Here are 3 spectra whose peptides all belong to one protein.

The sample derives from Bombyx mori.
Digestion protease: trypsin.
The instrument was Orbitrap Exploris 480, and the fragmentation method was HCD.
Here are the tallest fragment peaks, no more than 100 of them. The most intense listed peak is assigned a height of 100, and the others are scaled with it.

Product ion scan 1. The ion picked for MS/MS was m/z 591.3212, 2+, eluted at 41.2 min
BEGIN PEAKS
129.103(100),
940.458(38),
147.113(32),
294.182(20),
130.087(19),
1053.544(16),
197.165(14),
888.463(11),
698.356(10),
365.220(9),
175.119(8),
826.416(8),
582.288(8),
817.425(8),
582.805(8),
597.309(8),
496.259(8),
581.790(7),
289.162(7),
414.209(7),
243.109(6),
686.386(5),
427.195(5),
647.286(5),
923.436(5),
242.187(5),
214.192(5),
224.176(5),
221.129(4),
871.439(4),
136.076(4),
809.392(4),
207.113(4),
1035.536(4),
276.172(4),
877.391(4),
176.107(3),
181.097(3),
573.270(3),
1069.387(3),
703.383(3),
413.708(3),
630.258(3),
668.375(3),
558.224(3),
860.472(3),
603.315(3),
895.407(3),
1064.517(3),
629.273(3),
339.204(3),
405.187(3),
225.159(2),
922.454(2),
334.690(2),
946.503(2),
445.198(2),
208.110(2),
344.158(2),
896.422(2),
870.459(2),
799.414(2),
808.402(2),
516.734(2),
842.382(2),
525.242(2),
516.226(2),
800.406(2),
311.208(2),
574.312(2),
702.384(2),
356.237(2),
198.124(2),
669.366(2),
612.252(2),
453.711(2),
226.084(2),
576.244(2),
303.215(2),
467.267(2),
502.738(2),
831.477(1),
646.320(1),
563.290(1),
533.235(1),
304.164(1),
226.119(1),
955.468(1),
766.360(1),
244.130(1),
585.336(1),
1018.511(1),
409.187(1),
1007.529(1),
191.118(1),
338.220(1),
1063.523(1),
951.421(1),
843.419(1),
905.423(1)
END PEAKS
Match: KINQTTMAFK, 0.99
What each peak is: 147.113: y1 +K | 294.182: y2 +F | 365.220: y3 +A | 496.259: y4 +M | 597.309: y5 +T | 698.356: y6 +T | 826.416: y7 +Q | 413.708: y7 2+ | 940.458: y8 +N | 1053.544: y9 +I | 242.187: b2 +KI | 585.336: b5 +NQT | 686.386: b6 +T | 817.425: b7 +M | 888.463: b8 +A | 1035.536: b9 +F | 129.103: y1-H2O | 130.087: y1-NH3 | 276.172: y2-H2O | 808.402: y7-H2O | 809.392: y7-NH3 | 922.454: y8-H2O | 923.436: y8-NH3 | 224.176: b2-H2O | 225.159: b2-NH3 | 338.220: b3-H2O | 339.204: b3-NH3 | 467.267: b4-NH3 | 668.375: b6-H2O | 334.690: b6-H2O 2+ | 799.414: b7-H2O | 800.406: b7-NH3 | 870.459: b8-H2O | 871.439: b8-NH3 | 1018.511: b9-NH3 | 214.192: a2 | 860.472: a8 | 582.805: parent-NH3 2+ | 243.109: internal NQ | 344.158: internal NQT

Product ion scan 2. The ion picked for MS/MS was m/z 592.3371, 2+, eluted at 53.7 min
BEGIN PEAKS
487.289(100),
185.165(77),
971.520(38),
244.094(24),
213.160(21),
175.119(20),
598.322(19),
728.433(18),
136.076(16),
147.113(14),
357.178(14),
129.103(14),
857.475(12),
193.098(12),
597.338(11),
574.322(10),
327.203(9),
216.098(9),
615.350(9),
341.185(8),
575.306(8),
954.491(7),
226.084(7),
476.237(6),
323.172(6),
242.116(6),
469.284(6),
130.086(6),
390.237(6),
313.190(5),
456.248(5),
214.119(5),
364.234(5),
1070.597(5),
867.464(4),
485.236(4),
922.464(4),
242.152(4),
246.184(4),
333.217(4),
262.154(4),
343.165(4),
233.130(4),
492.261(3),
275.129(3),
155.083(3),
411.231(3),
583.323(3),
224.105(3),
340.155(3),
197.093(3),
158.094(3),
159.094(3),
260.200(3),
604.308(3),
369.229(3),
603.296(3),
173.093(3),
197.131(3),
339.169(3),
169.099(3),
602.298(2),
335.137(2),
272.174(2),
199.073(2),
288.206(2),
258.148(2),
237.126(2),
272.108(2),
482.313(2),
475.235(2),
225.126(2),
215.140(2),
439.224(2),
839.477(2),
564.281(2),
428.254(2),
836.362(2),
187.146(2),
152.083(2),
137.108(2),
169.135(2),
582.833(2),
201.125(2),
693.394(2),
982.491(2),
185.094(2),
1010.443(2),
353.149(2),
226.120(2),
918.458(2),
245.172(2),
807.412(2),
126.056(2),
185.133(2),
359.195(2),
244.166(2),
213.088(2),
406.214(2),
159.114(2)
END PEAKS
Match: LVNELQPGSVK, 0.99
What each peak is: 147.113: y1 +K | 246.184: y2 +V | 333.217: y3 +S | 390.237: y4 +G | 487.289: y5 +P | 615.350: y6 +Q | 728.433: y7 +L | 857.475: y8 +E | 971.520: y9 +N | 1070.597: y10 +V | 213.160: b2 +LV | 327.203: b3 +N | 456.248: b4 +E | 129.103: y1-H2O | 130.086: y1-NH3 | 469.284: y5-H2O | 597.338: y6-H2O | 598.322: y6-NH3 | 839.477: y8-H2O | 954.491: y9-NH3 | 439.224: b4-NH3 | 185.165: a2 | 428.254: a4 | 155.083: internal PG | 214.119: internal VN | 216.098: internal NE-CO | 224.105: internal PGS-H2O | 226.084: internal NE-H2O | 226.120: internal QP | 242.116: internal PGS | 242.152: internal LQ | 244.094: internal NE | 339.169: internal NEL-H2O | 341.185: internal PGSV | 343.165: internal VNE | 357.178: internal NEL | 485.236: internal NELQ

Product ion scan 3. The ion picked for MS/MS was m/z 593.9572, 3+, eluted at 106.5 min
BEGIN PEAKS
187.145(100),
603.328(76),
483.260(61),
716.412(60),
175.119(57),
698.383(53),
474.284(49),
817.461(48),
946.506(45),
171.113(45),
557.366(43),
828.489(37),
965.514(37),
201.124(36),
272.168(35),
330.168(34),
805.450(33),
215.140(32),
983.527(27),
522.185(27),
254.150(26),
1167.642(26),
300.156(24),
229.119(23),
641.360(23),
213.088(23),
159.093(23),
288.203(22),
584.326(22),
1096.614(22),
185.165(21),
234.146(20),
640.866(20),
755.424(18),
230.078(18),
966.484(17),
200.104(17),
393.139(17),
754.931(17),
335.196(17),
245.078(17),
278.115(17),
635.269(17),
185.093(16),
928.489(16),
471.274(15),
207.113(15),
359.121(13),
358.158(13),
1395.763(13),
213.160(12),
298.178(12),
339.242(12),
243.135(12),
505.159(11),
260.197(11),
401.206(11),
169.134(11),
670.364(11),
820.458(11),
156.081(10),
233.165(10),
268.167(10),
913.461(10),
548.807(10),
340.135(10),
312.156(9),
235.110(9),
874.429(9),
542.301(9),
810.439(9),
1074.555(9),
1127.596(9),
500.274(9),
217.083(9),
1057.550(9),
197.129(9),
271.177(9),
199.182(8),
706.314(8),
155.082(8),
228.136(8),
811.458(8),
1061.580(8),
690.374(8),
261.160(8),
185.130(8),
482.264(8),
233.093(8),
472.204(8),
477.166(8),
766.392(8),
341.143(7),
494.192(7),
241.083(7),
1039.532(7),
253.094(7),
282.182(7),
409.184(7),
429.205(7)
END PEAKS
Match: YNDEIAQETLEWIR, 0.99
What each peak is: 175.119: y1 +R | 288.203: y2 +I | 474.284: y3 +W | 603.328: y4 +E | 716.412: y5 +L | 817.461: y6 +T | 946.506: y7 +E | 1074.555: y8 +Q | 278.115: b2 +YN | 393.139: b3 +D | 522.185: b4 +E | 635.269: b5 +I | 706.314: b6 +A | 271.177: y2-NH3 | 928.489: y7-H2O | 1127.596: y9-H2O | 505.159: b4-NH3 | 494.192: a4 | 359.121: internal NDE | 472.204: internal NDEI | 542.301: internal LEWI | 159.093: imm. W

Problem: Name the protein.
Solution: Calponin-homology (CH) domain-containing protein (101735683, A0A8R2AJV9).

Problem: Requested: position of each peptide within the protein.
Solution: YNDEIAQETLEWIR (23-36), LVNELQPGSVK (65-75), KINQTTMAFK (76-85).

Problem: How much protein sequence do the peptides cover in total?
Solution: 35 of its 187 residues (19%).